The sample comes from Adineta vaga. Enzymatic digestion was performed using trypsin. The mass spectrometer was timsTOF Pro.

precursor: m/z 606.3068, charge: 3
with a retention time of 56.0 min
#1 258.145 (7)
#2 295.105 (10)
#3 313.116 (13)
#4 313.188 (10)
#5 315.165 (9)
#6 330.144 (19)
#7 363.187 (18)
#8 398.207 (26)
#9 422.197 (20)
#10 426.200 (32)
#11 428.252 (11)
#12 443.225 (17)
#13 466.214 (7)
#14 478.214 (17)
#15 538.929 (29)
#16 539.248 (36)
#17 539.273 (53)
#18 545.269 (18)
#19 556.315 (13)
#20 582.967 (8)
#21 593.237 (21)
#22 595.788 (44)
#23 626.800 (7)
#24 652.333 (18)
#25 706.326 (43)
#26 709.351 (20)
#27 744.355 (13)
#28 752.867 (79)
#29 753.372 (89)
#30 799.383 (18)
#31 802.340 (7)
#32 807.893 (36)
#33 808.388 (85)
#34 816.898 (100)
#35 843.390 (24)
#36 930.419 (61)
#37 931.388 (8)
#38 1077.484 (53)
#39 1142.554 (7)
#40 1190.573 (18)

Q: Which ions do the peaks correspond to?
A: 363.187 (y3), 478.214 (y4), 593.237 (y5), 706.326 (y6), 843.390 (y7), 422.197 (y7(2+)), 930.419 (y8), 1077.484 (y9), 539.248 (y9(2+)), 1190.573 (y10), 595.788 (y10(2+)), 652.333 (y11(2+)), 709.351 (y12(2+)), 752.867 (y13(2+)), 816.898 (y14(2+)), 313.188 (b3), 258.145 (y2-H2O), 744.355 (y13-NH3(2+)), 807.893 (y14-H2O(2+)), 808.388 (y14-NH3(2+)), 315.165 (internal-SNL), 428.252 (internal-SNLL), 443.225 (internal-IQSN), 753.372 (y13(2+) iso1)

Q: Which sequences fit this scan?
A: AIQSNLLFSHLDDSEK [very strong]